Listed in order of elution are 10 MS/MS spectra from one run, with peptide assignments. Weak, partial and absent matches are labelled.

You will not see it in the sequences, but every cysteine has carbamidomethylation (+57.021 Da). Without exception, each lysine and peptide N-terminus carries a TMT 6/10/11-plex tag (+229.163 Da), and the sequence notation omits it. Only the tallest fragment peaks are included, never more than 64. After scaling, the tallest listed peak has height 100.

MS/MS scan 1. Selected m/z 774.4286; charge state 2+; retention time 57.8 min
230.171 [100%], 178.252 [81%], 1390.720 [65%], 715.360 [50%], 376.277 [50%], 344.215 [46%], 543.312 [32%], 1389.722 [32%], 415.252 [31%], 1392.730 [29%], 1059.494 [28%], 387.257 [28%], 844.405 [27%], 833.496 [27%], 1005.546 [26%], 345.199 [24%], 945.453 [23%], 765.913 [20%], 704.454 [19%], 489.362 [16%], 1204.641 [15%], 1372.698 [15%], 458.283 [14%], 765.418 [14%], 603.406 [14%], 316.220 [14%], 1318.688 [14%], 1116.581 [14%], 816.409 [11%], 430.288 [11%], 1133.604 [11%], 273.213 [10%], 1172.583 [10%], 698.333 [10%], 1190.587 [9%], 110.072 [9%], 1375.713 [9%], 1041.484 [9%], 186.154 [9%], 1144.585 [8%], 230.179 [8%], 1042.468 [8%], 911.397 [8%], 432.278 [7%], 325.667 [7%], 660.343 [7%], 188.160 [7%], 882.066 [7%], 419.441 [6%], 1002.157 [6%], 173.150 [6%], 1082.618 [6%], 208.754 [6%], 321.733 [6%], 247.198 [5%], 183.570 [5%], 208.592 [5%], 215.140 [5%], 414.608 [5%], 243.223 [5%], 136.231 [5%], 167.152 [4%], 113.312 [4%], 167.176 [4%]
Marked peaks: y1 +K at 376.28; y2 +L at 489.36; y3 +N at 603.41; y4 +T at 704.45; y5 +Q[+0.9840] at 833.50; y7 +GD at 1005.55; y8 +Q at 1133.60; y9 +A at 1204.64; b1 +N at 344.22; b2 +A at 415.25; b3 +Q at 543.31; b5 +GD at 715.36; b6 +Q[+0.9840] at 844.41; b7 +T at 945.45; b8 +N at 1059.49; b9 +L at 1172.58; y8-NH3 at 1116.58; b5-NH3 at 698.33; b8-H2O at 1041.48; b8-NH3 at 1042.47; a1 at 316.22; a2 at 387.26; a6 at 816.41; a9 at 1144.59; p-H2O^2 at 765.42; p-NH3^2 at 765.91; intact tag at 230.17
Suggested sequence: NAQGDQ[+0.9840]TNLK
Est. probability: 99%
Taxon: Desulfitobacterium hafniense | Measured neutral mass: 1546.843 Da

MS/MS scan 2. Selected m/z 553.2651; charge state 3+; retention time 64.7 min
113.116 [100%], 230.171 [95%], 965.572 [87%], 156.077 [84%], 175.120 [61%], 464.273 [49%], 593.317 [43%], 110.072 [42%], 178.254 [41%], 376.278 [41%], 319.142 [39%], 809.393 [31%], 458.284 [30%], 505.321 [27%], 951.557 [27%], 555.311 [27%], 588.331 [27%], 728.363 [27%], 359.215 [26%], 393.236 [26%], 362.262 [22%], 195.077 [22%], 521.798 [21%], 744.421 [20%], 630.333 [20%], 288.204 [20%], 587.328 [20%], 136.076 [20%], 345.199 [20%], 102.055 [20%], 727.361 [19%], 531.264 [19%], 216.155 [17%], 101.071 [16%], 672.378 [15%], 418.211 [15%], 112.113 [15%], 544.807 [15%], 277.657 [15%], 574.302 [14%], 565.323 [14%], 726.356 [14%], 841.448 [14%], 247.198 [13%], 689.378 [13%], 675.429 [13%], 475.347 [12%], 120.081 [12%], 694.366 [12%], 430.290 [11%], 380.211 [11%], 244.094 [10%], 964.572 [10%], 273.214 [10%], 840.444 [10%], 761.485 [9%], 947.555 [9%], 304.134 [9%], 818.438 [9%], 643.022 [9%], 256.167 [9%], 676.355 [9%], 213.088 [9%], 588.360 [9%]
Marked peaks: y1 +H at 156.08; y2 +Y at 319.14; y3 +V at 418.21; y5 +GV at 574.30; b1 +Y at 393.24; b2 +A at 464.27; b3 +E at 593.32; b4 +T at 694.37; b5 +D at 809.39; b4-H2O at 676.36; a3 at 565.32; int. GVV at 256.17; int. M[+15.9949]GV at 304.13; imm(Q) at 101.07; imm(E) at 102.06; imm(H) at 110.07; imm(Y) at 136.08; intact tag at 230.17
Suggested sequence: YAETDQM[+15.9949]GVVYH
Est. probability: 99%
Taxon: Desulfitobacterium hafniense | Measured neutral mass: 1656.773 Da | Specificity: one end was not made by the enzyme

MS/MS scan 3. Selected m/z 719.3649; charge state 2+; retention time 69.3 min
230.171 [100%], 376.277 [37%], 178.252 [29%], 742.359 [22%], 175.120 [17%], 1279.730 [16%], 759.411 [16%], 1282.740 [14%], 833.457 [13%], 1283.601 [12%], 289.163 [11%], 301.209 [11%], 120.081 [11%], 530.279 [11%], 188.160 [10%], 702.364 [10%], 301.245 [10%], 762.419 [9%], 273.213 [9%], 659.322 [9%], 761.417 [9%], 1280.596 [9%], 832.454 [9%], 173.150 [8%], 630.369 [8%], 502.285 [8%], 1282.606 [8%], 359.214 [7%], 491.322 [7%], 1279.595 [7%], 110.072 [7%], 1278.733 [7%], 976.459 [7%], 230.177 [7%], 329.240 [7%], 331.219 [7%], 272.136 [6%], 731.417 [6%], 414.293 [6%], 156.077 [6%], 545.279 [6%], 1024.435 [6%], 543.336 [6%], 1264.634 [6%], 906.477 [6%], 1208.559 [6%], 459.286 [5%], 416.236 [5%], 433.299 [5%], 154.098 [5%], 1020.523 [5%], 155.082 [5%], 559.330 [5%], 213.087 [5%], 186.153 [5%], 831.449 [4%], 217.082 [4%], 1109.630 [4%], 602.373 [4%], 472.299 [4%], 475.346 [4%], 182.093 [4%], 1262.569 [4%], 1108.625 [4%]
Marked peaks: y1 +R at 175.12; y2 +N at 289.16; y8 at 1024.44; b1 +A at 301.21; b2 +L at 414.29; b4 +SE at 630.37; b5 +E at 759.41; b6 +F at 906.48; b7 +N at 1020.52; y2-NH3 at 272.14; a1 at 273.21; a4 at 602.37; a5 at 731.42; imm(F) at 120.08; intact tag at 230.17
Suggested sequence: ALSEEFNENR
Est. probability: 99%
Taxon: Desulfitobacterium hafniense | Measured neutral mass: 1436.715 Da | Specificity: one end was not made by the enzyme

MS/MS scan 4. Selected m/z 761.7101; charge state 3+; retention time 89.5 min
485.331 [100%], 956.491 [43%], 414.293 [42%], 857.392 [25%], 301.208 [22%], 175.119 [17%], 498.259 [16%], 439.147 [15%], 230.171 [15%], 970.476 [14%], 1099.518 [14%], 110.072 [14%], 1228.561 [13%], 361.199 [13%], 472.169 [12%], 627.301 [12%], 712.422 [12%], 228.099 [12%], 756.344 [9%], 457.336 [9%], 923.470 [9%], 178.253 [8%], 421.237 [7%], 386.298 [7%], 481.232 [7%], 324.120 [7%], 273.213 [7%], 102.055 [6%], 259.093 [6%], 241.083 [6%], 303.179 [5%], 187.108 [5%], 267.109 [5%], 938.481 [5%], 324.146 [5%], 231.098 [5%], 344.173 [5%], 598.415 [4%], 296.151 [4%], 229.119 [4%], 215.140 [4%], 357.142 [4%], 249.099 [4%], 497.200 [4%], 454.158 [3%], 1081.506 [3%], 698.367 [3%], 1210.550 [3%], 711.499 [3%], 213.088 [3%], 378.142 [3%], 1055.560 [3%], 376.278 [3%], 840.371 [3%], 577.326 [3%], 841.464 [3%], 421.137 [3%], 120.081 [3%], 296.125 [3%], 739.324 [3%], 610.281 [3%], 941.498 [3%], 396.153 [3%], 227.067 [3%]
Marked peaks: y1 +R at 175.12; y2 +W at 361.20; y3 +H at 498.26; y4 +E at 627.30; y5 +E at 756.34; y6 +T at 857.39; y7 +L at 970.48; y8 +E at 1099.52; y9 +E at 1228.56; b1 +A at 301.21; b2 +L at 414.29; b3 +A at 485.33; b5 +P[+15.9949]N at 712.42; b6 +E at 841.46; b7 +D at 956.49; b8 +V at 1055.56; y2-NH3 at 344.17; y3-NH3 at 481.23; y4-NH3 at 610.28; y5-NH3 at 739.32; y6-NH3 at 840.37; y8-H2O at 1081.51; y9-H2O at 1210.55; b7-H2O at 938.48; a1 at 273.21; a2 at 386.30; a3 at 457.34; int. TE-H2O at 213.09; int. LT at 215.14; int. P[+15.9949]N at 228.10; int. VE at 229.12; int. TE at 231.10; int. EE-H2O at 241.08; int. EH-H2O at 249.10; int. EE at 259.09; int. EH at 267.11; int. HW-CO at 296.15; int. HW at 324.15; int. P[+15.9949]NE at 357.14; int. EEH-H2O at 378.14; int. EEH at 396.15; int. P[+15.9949]NED at 472.17; int. TEEH at 497.20; imm(E) at 102.06; imm(H) at 110.07; intact tag at 230.17
Suggested sequence: ALAP[+15.9949]NEDVEELTEEHWR
Est. probability: 75%
Runners-up: anything else (prob. 25%)
Measured neutral mass: 2282.108 Da

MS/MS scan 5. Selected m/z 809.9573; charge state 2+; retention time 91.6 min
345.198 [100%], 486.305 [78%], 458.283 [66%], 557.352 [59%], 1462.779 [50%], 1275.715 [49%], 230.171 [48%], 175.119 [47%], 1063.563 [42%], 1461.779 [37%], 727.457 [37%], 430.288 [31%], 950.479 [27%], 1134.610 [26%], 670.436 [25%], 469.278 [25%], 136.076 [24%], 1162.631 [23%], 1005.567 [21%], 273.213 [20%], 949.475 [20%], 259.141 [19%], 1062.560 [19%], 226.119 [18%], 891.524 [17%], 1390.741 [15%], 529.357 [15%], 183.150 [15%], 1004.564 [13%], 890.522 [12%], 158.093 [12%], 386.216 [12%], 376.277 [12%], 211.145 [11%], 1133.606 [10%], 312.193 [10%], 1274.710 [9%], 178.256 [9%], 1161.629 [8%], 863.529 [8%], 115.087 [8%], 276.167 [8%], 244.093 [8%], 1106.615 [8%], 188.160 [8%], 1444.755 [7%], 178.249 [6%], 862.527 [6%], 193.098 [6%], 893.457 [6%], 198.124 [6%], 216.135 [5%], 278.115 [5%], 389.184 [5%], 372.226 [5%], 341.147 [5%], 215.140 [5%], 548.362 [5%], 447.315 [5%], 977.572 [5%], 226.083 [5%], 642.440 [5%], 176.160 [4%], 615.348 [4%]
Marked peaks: y1 +R at 175.12; y2 +T at 276.17; y4 +PL at 486.31; y5 +E at 615.35; y8 +GYN at 949.48; y9 +L at 1062.56; y10 +V at 1161.63; y11 +L at 1274.71; b1 +D at 345.20; b2 +L at 458.28; b3 +V at 557.35; b4 +L at 670.44; b5 +G at 727.46; b6 +Y at 890.52; b7 +N at 1004.56; b8 +E at 1133.61; y1-NH3 at 158.09; y2-NH3 at 259.14; y3-NH3 at 372.23; y4-NH3 at 469.28; a2 at 430.29; a3 at 529.36; a4 at 642.44; a6 at 862.53; int. PL-CO at 183.15; int. PL at 211.15; int. LT at 215.14; int. NE-H2O at 226.08; int. NE at 244.09; int. YN at 278.12; int. PLT at 312.19; int. NEP at 341.15; imm(Y) at 136.08; intact tag at 230.17
Suggested sequence: DLVLGYNEPLTR
Est. probability: 99%
Taxon: Desulfitobacterium hafniense | Measured neutral mass: 1617.900 Da

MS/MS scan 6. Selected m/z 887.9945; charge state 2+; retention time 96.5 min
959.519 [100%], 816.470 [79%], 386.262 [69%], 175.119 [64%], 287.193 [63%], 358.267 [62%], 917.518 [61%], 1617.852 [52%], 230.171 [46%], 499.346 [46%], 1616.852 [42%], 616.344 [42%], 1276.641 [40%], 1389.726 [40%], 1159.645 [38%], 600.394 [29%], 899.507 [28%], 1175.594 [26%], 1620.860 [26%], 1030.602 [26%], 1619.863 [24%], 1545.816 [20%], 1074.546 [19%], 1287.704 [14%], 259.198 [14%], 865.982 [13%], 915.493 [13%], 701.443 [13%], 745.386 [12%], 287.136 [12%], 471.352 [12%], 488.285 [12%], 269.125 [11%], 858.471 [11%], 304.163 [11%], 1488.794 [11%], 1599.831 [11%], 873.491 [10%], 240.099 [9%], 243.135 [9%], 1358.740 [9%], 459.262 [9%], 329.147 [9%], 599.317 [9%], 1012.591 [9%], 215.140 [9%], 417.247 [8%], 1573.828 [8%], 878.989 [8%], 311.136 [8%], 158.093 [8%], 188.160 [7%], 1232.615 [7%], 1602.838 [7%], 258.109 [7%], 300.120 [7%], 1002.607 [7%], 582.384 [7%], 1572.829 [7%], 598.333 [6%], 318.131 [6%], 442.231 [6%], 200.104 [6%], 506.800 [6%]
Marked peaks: y1 +R at 175.12; y2 +E at 304.16; y3 +I at 417.25; y4 +A at 488.29; y5 +Q at 616.34; y6 +E at 745.39; y7 +I at 858.47; y8 +T at 959.52; y9 +D at 1074.55; y10 +T at 1175.59; y11 +T at 1276.64; y12 +L at 1389.73; y13 +V at 1488.79; b1 +G at 287.19; b2 +V at 386.26; b3 +L at 499.35; b4 +T at 600.39; b5 +T at 701.44; b6 +D at 816.47; b7 +T at 917.52; b8 +I at 1030.60; b9 +E at 1159.65; b10 +Q at 1287.70; b11 +A at 1358.74; y1-NH3 at 158.09; y2-NH3 at 287.14; y5-H2O at 598.33; y5-NH3 at 599.32; b4-H2O at 582.38; b7-H2O at 899.51; b8-H2O at 1012.59; a1 at 259.20; a2 at 358.27; a3 at 471.35; a8 at 1002.61; p-H2O^2 at 878.99; int. QA at 200.10; int. LT at 215.14; int. EQ-H2O at 240.10; int. IE at 243.14; int. EQ at 258.11; int. TTD-H2O at 300.12; int. EQA-H2O at 311.14; int. TTD at 318.13; int. EQA at 329.15; int. IEQA at 442.23; intact tag at 230.17
Suggested sequence: GVLTTDTIEQAIER
Est. probability: 99%
Taxon: Desulfitobacterium hafniense | Measured neutral mass: 1773.974 Da | Specificity: one end was not made by the enzyme

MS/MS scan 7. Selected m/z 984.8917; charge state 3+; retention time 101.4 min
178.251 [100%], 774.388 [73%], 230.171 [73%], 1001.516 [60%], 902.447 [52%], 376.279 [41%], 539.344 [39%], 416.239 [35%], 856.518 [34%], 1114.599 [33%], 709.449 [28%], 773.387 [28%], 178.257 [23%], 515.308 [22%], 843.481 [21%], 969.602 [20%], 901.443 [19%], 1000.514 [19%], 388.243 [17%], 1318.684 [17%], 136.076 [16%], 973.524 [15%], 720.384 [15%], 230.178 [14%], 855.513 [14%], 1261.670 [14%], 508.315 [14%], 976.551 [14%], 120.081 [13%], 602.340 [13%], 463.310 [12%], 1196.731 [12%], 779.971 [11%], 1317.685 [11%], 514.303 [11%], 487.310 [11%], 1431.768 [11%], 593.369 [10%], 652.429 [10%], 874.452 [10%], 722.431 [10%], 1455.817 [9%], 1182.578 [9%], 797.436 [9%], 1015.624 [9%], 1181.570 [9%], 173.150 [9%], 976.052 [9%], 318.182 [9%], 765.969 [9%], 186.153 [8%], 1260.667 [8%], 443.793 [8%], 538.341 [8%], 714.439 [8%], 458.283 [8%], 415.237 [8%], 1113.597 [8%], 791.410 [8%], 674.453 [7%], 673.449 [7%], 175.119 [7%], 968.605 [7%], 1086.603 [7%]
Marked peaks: y1 +K at 376.28; y5 at 797.44; b4^2 at 443.79; b5 +E at 1015.62; b5^2 at 508.32; b9^2 at 722.43; imm(Y) at 136.08; intact tag at 230.17
Suggested sequence: AKLDEVTIDGN[+0.9840]GIISGIYSNGK
Est. probability: 40%
Runners-up: anything else (prob. 60%)
Measured neutral mass: 2951.653 Da

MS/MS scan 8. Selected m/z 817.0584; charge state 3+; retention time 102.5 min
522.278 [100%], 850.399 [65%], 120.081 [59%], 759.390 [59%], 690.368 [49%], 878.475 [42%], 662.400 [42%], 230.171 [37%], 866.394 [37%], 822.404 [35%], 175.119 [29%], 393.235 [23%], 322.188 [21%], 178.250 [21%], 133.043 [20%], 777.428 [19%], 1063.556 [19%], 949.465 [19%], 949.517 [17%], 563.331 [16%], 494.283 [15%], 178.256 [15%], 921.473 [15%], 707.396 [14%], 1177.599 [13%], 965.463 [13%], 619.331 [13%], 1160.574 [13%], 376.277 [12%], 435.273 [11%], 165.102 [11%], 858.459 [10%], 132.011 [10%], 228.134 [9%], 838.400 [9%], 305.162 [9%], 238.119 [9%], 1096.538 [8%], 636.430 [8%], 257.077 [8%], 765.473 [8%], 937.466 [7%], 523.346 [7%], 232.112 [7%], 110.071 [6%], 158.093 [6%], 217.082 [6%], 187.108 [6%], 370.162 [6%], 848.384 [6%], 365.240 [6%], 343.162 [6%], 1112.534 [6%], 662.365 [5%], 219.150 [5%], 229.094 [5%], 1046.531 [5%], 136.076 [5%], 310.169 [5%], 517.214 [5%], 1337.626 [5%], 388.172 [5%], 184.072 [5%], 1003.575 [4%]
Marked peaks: no ion series assigned
Suggested sequence: no peptide assigned
Measured neutral mass: 2448.153 Da

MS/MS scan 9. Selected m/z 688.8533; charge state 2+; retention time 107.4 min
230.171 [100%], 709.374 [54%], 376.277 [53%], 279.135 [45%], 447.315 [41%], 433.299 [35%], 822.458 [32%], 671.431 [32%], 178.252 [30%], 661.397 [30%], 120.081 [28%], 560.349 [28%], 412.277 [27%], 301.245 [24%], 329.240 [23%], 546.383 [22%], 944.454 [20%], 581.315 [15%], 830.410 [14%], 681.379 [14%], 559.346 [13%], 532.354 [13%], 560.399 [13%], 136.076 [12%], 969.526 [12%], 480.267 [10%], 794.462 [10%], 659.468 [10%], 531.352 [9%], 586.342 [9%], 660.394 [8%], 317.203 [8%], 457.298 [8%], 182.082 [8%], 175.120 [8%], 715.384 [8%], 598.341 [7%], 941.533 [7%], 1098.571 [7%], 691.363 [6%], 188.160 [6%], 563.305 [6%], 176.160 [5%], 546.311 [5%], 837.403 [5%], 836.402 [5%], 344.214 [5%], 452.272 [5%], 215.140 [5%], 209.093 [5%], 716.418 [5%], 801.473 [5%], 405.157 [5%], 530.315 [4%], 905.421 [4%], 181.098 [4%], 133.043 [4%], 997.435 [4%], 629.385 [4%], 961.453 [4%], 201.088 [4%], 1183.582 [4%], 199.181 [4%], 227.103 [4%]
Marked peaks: y1 +Y at 182.08; y2 +P at 279.14; b1 +S at 317.20; b2 +Y at 480.27; b3 +T at 581.32; b4 +Q at 709.37; b5 +L at 822.46; b6 +F at 969.53; b7 +E at 1098.57; b3-H2O at 563.31; b4-H2O at 691.36; a2 at 452.27; a4 at 681.38; a5 at 794.46; a6 at 941.53; imm(F) at 120.08; imm(Y) at 136.08; intact tag at 230.17
Suggested sequence: SYTQLFEPY
Est. probability: 99%
Taxon: Desulfitobacterium hafniense | Measured neutral mass: 1375.692 Da | Specificity: one end was not made by the enzyme

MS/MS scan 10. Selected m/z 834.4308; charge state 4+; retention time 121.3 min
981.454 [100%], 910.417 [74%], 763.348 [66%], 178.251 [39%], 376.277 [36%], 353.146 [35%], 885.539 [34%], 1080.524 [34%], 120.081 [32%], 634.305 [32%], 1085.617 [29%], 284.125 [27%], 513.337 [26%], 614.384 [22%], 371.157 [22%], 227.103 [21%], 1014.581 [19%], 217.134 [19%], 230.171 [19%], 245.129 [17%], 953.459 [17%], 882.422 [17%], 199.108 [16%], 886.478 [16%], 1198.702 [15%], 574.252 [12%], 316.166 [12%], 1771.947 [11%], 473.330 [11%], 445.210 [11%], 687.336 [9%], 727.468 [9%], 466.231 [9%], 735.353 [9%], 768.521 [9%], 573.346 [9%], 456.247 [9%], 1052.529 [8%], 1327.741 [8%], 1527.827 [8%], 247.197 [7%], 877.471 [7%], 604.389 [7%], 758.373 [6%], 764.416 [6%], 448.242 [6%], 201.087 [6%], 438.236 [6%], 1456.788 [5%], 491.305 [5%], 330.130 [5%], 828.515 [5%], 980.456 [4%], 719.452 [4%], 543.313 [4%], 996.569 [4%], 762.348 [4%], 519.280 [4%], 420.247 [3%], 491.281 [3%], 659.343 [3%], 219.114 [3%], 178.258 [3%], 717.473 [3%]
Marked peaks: y1 +K at 376.28; y2 +H at 513.34; y3 +T at 614.38; y4 +L at 727.47; y5 +T at 828.52; y6 +G at 885.54; y7 +E at 1014.58; y8 +A at 1085.62; y8^2 at 543.31; y9 +L at 1198.70; y10 +E at 1327.74; y11 +E at 1456.79; y12 +A at 1527.83; y12^2 at 764.42; y14 +PF at 1771.95; y14^2 at 886.48; b1 +W[+31.9898] at 448.24; b2 +A at 519.28; b3 +D at 634.31; b4 +E at 763.35; b5 +F at 910.42; b6 +A at 981.45; b7 +V at 1080.52; y7-H2O at 996.57; y14-H2O^2 at 877.47; a1 at 420.25; a2 at 491.28; a4 at 735.35; a5 at 882.42; a6 at 953.46; a7 at 1052.53; int. PE-CO at 199.11; int. AE at 201.09; int. PF-CO at 217.13; int. FA at 219.11; int. PE at 227.10; int. PF at 245.13; int. PEG at 284.13; int. PFA at 316.17; int. AEE at 330.13; int. PEGS at 371.16; int. PFAE at 445.21; int. PFAEE at 574.25; int. PFAEEL at 687.34; imm(F) at 120.08; intact tag at 230.17
Suggested sequence: W[+31.9898]ADEFAVPEGSIPFAEELAEGTLTHK
Est. probability: 90%
Taxon: Desulfitobacterium hafniense | Measured neutral mass: 3333.694 Da

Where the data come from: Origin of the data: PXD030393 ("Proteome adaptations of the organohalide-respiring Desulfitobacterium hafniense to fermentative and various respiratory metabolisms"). The sample was prepared from Desulfitobacterium hafniense DCB-2. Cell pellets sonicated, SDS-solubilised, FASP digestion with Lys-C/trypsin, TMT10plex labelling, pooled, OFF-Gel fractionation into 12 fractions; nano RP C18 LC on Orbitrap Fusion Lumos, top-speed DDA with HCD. Recorded for this sample: strain: DCB-2; material: cells; extract: OFF-Gel peptide fraction; fraction: 01. Protease used: trypsin. Acquired on Orbitrap Fusion Lumos with HCD.